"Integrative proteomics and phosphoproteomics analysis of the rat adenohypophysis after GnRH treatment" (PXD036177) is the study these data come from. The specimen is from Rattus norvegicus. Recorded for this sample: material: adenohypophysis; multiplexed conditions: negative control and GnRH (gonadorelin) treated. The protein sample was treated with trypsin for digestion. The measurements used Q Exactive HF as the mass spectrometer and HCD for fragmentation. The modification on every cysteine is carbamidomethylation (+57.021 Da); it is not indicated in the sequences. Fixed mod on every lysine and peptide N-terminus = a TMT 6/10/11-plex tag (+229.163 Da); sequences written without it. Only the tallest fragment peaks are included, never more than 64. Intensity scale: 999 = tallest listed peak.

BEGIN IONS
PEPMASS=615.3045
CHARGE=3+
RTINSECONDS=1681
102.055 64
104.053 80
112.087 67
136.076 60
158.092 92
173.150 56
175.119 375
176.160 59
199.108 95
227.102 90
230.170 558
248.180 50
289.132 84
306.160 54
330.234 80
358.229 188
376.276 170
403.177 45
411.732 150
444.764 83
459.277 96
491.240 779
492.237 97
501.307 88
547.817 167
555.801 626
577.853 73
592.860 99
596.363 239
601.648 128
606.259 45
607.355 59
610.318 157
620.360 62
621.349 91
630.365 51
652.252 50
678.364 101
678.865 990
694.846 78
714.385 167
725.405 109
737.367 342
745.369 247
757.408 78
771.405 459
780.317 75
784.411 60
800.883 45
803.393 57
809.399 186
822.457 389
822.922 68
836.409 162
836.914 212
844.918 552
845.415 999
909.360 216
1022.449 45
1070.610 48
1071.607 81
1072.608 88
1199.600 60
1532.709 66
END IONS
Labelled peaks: 376.276 -> y1 +K, 596.363 -> y3 +GY, 725.405 -> y4 +E, 822.457 -> y5 +P, 411.732 -> y5^2, 492.237 -> b2 +M[+15.9949]D, 780.317 -> b4 +CQ, 909.360 -> b5 +E, 1022.449 -> b6 +I, 102.055 -> imm. E, 104.053 -> imm. M, 136.076 -> imm. Y, 230.170 -> tag ion
Match: M[+15.9949]DCQEIPEGYK, 0.99
Modifications: oxidation on M1
Chemical formula: C73[13C]8H128N16[15N]2O26S2
Calculated mass: 1842.8898 Da
Error: +1.0 ppm
Explained intensity: 20%
Species: Rattus norvegicus
Neutral mass: 1842.892 Da